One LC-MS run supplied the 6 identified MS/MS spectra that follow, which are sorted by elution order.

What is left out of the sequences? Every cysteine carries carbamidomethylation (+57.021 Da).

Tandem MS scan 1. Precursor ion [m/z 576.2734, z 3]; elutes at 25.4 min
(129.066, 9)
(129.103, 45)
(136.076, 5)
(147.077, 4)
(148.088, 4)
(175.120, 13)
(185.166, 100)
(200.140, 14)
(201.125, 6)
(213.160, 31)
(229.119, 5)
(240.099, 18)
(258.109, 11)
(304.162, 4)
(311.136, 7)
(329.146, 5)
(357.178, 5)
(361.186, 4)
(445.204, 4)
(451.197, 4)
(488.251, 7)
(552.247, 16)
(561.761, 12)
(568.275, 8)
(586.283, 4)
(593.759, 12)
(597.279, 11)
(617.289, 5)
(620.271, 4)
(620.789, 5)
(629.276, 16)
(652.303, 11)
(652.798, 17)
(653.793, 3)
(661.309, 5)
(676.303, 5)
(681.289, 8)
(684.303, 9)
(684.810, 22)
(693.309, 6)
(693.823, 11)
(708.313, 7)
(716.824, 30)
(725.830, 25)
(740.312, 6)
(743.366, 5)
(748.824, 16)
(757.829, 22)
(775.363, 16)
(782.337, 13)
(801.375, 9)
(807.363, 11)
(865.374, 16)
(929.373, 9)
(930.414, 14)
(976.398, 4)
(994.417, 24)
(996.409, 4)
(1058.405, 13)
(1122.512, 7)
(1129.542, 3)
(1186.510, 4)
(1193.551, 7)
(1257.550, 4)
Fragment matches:
- y1, 175.120
- a2, 185.166
- int(AK), 200.140
- int(VE-CO), 201.125
- b2, 213.160
- int(VE), 229.119
- int(EQ-H2O), 240.099
- int(EQ), 258.109
- y2, 304.162
- int(EQA-H2O), 311.136
- int(EQA), 329.146
- int(VEQ), 357.178
- y3, 451.197
- y4-CH4SO, 488.251
- y4, 552.247
- y9-CH4SO^2, 561.761
- y9^2, 593.759
- y10-CH4SO^2, 597.279
- y5-CH4SO, 617.289
- y10-H2O^2, 620.271
- y10^2, 629.276
- y11-CH4SO^2, 661.309
- y5, 681.289
- y11-H2O^2, 684.303
- y11^2, 693.309
- y12-CH4SO^2, 725.830
- y12-H2O^2, 748.824
- y12^2, 757.829
- y13-CH4SO^2, 775.363
- y6, 782.337
- y13^2, 807.363
- y7-CH4SO, 865.374
- y7, 929.373
- y8-CH4SO, 994.417
- y9-CH4SO, 1122.512
- y9, 1186.510
- y10-CH4SO, 1193.551
- y10, 1257.550
Best match: IVEQAKEM(ox)TETM(ox)ER
How sure: very high, 99%
Other contenders: nothing close
Molecular formula: C69H119N19O28S2
Calculated monoisotopic mass: 1725.7913 Da
Precursor error: +4.1 ppm
Bond coverage: 12 of 13
Precursor neutral mass: 1725.798 Da
Order not fixed by the main ion series: K6-E7

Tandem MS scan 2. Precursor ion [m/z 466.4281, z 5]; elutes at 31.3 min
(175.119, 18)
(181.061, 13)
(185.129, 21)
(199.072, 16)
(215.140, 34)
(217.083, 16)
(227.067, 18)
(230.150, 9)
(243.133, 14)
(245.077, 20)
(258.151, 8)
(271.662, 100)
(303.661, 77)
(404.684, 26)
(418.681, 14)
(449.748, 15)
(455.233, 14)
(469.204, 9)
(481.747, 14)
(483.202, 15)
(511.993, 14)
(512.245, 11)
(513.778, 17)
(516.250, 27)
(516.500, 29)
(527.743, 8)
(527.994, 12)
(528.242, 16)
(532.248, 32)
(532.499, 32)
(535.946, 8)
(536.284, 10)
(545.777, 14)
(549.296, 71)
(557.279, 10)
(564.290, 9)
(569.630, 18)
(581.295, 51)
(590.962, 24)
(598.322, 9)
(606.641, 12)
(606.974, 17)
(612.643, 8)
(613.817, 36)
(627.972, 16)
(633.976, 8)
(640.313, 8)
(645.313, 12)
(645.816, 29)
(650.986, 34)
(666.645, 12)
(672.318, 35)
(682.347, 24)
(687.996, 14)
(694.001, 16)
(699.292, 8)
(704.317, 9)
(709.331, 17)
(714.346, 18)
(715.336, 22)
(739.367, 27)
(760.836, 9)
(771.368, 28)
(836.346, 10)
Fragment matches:
- y1, 175.119
- b2, 185.129
- y4-CH4SO^2, 271.662
- y4^2, 303.661
- y7-CH4SO^2, 449.748
- y7^2, 481.747
- y8-CH4SO^2, 513.778
- y8^2, 545.777
- y9-CH4SO^2, 549.296
- y13^3, 557.279
- y9^2, 581.295
- y14^3, 590.962
- y10-CH4SO^2, 613.817
- y15^3, 633.976
- y10^2, 645.816
- y16^3, 672.318
- y11-CH4SO^2, 682.347
- y5-NH3, 704.317
- y11^2, 714.346
- y17^3, 715.336
- y12-CH4SO^2, 739.367
- y12^2, 771.368
Best match: ALEDETKNHEAQIQDM(ox)RQR
How sure: very high, 99%
Other contenders: nothing close
Molecular formula: C93H154N32O36S
Calculated monoisotopic mass: 2327.0924 Da
Precursor error: +5.0 ppm
Bond coverage: 13 of 18
Precursor neutral mass: 2327.104 Da
Order not fixed by the main ion series: A1-L2, I13-D15, M16-Q18

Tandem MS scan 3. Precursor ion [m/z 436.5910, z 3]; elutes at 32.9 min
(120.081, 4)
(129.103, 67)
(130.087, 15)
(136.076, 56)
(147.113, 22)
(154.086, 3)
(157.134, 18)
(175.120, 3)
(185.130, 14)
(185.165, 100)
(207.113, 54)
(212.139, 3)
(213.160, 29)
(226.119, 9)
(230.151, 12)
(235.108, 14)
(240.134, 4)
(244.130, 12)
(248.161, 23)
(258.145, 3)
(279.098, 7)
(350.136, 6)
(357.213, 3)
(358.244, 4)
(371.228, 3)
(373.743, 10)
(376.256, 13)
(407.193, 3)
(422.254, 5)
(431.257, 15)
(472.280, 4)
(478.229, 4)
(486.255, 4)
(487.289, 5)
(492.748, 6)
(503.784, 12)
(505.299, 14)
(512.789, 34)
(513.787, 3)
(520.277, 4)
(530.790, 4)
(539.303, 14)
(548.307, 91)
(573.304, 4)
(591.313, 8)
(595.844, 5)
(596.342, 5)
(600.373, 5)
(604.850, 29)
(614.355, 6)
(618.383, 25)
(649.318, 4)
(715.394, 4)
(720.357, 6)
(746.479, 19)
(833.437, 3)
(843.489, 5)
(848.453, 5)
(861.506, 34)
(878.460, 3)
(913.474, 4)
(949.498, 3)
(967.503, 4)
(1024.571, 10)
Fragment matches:
- y1-H2O, 129.103
- y1-NH3, 130.087
- imm(Y), 136.076
- y1, 147.113
- int(LA-CO), 157.134
- int(LA), 185.130
- a2, 185.165
- int(AY-CO), 207.113
- b2, 213.160
- y2-H2O, 230.151
- int(AY), 235.108
- int(EK-H2O), 240.134
- int(DK), 244.130
- y2, 248.161
- int(EK), 258.145
- int(YD), 279.098
- int(AYD), 350.136
- int(DKL), 357.213
- y3-H2O, 358.244
- int(KLE), 371.228
- y6^2, 373.743
- y3, 376.256
- int(YDK), 407.193
- y7-H2O^2, 422.254
- y7^2, 431.257
- int(LEKT), 472.280
- int(AYDK), 478.229
- int(DKLE), 486.255
- y4-H2O, 487.289
- y8-H2O^2, 503.784
- y4, 505.299
- y8^2, 512.789
- int(YDKL), 520.277
- y9-H2O^2, 539.303
- y9^2, 548.307
- y10-H2O^2, 595.844
- y10-NH3^2, 596.342
- y5-H2O, 600.373
- y10^2, 604.850
- y5, 618.383
- y6, 746.479
- y7-H2O, 843.489
- y7, 861.506
- y8, 1024.571
Best match: VLAYDKLEKTK
How sure: very high, 99%
Other contenders: nothing close
Molecular formula: C60H102N14O18
Calculated monoisotopic mass: 1306.7497 Da
Precursor error: +1.2 ppm
Bond coverage: 10 of 10
Precursor neutral mass: 1306.751 Da
Order not fixed by the main ion series: none

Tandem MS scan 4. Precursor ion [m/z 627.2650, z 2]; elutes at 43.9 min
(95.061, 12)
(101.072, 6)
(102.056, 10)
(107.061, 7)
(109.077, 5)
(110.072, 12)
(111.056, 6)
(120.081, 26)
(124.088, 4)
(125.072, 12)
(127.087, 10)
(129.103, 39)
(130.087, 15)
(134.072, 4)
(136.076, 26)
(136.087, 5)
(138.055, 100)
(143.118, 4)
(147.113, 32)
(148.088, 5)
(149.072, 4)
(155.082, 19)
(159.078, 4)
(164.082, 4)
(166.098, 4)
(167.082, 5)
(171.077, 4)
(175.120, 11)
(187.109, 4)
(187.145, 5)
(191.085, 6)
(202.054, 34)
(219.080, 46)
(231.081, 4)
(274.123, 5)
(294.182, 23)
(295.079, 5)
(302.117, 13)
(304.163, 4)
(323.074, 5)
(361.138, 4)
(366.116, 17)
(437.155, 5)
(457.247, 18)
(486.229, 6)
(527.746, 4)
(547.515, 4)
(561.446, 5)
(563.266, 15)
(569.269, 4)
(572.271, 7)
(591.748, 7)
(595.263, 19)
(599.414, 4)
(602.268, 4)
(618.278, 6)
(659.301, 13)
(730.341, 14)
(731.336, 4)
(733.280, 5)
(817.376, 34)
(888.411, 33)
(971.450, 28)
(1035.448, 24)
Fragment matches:
- imm(F), 120.081
- y1-H2O, 129.103
- y1-NH3, 130.087
- imm(Y), 136.076
- y1, 147.113
- b2-CH4SO, 155.082
- int(AS), 159.078
- a2, 191.085
- b2, 219.080
- y2, 294.182
- int(M(ox)M(ox)), 295.079
- b3-CH4SO, 302.117
- int(SASD), 361.138
- b3, 366.116
- b4, 437.155
- y3, 457.247
- y4, 572.271
- y10^2, 591.748
- precursor-CH4SO^2, 595.263
- y5, 659.301
- y6, 730.341
- b8-CH4SO, 733.280
- y7, 817.376
- y8, 888.411
- y9-CH4SO, 971.450
- y9, 1035.448
Best match: AM(ox)M(ox)ASASDYFK
How sure: very high, 99%
Other contenders: nothing close
Molecular formula: C53H80N12O19S2
Calculated monoisotopic mass: 1252.5104 Da
Precursor error: +4.0 ppm
Bond coverage: 10 of 10
Precursor neutral mass: 1252.515 Da
Order not fixed by the main ion series: none

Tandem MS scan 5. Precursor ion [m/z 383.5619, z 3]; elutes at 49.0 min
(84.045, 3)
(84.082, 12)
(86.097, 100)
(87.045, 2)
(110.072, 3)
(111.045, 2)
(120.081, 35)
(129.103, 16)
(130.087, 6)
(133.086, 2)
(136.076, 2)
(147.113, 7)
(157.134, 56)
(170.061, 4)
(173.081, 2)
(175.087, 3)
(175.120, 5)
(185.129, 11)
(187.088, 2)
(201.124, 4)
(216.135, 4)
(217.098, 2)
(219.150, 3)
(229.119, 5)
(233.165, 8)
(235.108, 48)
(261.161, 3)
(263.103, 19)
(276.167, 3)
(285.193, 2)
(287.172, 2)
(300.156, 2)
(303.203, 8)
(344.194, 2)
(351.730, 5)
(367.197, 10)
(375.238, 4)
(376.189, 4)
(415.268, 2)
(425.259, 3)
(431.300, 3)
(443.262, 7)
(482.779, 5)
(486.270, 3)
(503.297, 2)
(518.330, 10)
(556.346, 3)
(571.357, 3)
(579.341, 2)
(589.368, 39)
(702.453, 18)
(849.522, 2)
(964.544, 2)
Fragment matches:
- imm(K-NH3), 84.082
- imm(L/I), 86.097
- imm(F), 120.081
- y1-H2O, 129.103
- y1-NH3, 130.087
- y1, 147.113
- a2, 157.134
- b2, 185.129
- int(LD-CO), 201.124
- int(SK), 216.135
- int(LD), 229.119
- int(FI-CO), 233.165
- int(DF-CO), 235.108
- int(FI), 261.161
- int(DF), 263.103
- y3-H2O, 285.193
- int(ASK), 287.172
- b3, 300.156
- y3, 303.203
- int(ASKG), 344.194
- y7^2, 351.730
- int(LDF), 376.189
- y4, 431.300
- y9^2, 482.779
- y5, 518.330
- y6-H2O, 571.357
- y6, 589.368
- y7, 702.453
- y8, 849.522
- y9, 964.544
Best match: ALDFIASKGVK
How sure: very high, 99%
Other contenders: nothing close
Molecular formula: C53H89N13O15
Calculated monoisotopic mass: 1147.6601 Da
Precursor error: +3.3 ppm
Bond coverage: 8 of 10
Precursor neutral mass: 1147.664 Da
Order not fixed by the main ion series: A1-L2, G9-V10

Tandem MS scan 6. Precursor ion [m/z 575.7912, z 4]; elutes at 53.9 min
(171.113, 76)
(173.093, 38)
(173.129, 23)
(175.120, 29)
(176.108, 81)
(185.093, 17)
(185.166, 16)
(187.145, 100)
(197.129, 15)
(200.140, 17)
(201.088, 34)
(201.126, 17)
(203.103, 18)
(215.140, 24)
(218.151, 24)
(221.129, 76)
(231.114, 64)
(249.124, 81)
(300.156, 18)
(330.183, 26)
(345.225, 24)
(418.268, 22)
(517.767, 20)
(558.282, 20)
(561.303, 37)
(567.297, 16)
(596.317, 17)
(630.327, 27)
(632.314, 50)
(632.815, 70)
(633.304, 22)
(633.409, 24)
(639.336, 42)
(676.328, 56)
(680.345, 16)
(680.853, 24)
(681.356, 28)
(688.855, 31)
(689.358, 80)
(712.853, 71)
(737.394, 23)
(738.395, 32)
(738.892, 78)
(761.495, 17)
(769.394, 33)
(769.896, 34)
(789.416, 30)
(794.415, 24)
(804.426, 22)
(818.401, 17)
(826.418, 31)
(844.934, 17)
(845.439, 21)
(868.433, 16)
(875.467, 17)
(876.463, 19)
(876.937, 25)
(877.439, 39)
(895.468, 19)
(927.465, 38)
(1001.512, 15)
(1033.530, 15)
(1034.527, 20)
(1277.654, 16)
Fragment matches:
- b2, 171.113
- y2-H2O, 200.140
- y2-NH3, 201.126
- y2, 218.151
- b3, 300.156
- y4, 418.268
- y11-H2O^2, 630.327
- y11^2, 639.336
- y12-CH4SO^2, 680.853
- y12-CH4SO^2+i, 681.356
- y12^2, 712.853
- y13-CH4SO^2, 737.394
- y7, 761.495
- y13^2, 769.394
- y13^2+i, 769.896
- y14-CH4SO^2, 794.415
- y14^2, 826.418
- y15-NH3^2, 868.433
- y15^2, 876.937
- y15^2+i, 877.439
- y16-CH4SO^2, 895.468
- y16^2, 927.465
- y11, 1277.654
Best match: VAEFTTNLM(ox)EEEEKSKSLAK
How sure: very high, 99%
Other contenders: nothing close
Molecular formula: C98H162N24O37S
Calculated monoisotopic mass: 2299.1253 Da
Precursor error: +4.5 ppm
Bond coverage: 11 of 19
Precursor neutral mass: 2299.136 Da
Order not fixed by the main ion series: V1-A2, K14-K16, S17-L18, A19-K20

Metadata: The study covers Homo sapiens and Mus musculus. Experimental condition: material: cortex; genotype: wild type; treatment: immunoprecipitation with anti-CUL3; time: adult; extract: immunoprecipitate. Digest: trypsin. How were the spectra acquired? On Q Exactive, using HCD.